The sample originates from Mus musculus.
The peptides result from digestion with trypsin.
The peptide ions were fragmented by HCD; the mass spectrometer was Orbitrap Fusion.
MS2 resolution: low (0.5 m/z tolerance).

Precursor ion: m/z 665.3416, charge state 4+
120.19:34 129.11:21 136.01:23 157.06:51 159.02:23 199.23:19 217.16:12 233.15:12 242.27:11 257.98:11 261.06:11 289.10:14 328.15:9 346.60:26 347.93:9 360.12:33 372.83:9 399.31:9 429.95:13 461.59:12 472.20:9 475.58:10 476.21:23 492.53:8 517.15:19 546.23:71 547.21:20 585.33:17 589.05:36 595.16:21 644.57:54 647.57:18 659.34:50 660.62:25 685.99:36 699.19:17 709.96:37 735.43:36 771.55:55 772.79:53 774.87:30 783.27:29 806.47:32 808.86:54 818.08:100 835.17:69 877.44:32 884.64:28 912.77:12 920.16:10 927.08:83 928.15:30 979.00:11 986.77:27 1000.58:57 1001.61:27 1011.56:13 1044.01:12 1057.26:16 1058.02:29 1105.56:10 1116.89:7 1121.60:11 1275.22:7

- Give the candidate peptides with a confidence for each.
  #1 ISRDRLSASSLTMESFAFLWAGGR - 99%

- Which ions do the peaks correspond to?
  120.19 imm. F; 157.06 y1-H2O; 159.02 imm. W; 289.10 y3; 360.12 y4; 429.95 b12^3; 472.20 b4; 546.23 y5; 547.21 y5 M+1; 644.57 b12^2; 659.34 y6; 709.96 b13^2; 774.87 b14^2; 806.47 y7; 808.86 b15-H2O^2; 818.08 b15^2; 877.44 y8; 927.08 b17^2; 1000.58 b18^2; 1057.26 b19^2

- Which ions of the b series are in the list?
  b4, b12, b13, b14, b15, b17, b18 and b19.